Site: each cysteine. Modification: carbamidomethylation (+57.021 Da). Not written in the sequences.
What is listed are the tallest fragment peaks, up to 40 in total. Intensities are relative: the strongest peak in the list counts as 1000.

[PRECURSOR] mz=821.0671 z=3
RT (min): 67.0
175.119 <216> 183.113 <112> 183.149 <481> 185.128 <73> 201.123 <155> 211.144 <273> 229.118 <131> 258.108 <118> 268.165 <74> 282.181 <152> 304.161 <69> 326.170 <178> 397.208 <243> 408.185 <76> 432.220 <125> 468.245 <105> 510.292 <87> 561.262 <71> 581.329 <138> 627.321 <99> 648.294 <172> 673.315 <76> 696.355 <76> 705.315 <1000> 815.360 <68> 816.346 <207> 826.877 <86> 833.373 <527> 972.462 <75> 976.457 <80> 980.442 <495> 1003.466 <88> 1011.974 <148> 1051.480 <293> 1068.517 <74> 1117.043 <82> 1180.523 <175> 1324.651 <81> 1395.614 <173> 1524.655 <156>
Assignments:
- y1, 175.12
- y2, 304.16
- y3, 432.22
- y4, 561.26
- y5, 648.29
- y6, 705.32
- y7, 833.37
- y8, 980.44
- y9, 1051.48
- y10, 1180.52
- y12, 1395.61
- y13, 1524.66
- y14(2+), 826.88
- y17(2+), 976.46
- y18(2+), 1011.97
- y19(2+), 1068.52
- y20(2+), 1117.04
- b2, 229.12
- b3, 326.17
- b5, 510.29
- b7, 696.36
- y7-18, 815.36
- y7-17, 816.35
- y7-18(2+), 408.19
- y18-17(2+), 1003.47
- a2, 201.12
- PL-28 internal, 183.15
- LA internal, 185.13
- PL internal, 211.14
- QE internal, 258.11
- PLA internal, 282.18
- DPLA internal, 397.21
- PLADA internal, 468.25
- PLADAL internal, 581.33
Proposed peptide: LDPLADALKESQEAFQGSEQER - 99%
Elemental formula: C104H165N29O40 | Mass error: +1.1 ppm | Intensity explained: 93% | Precursor neutral mass: 2460.179 Da | Order taken from the database: L1-D2, D6-A7, S11-Q12

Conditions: Taxonomy: Phaeodactylum tricornutum. The sample: material: cells. Proteins were digested with trypsin. Acquired on Q Exactive Plus.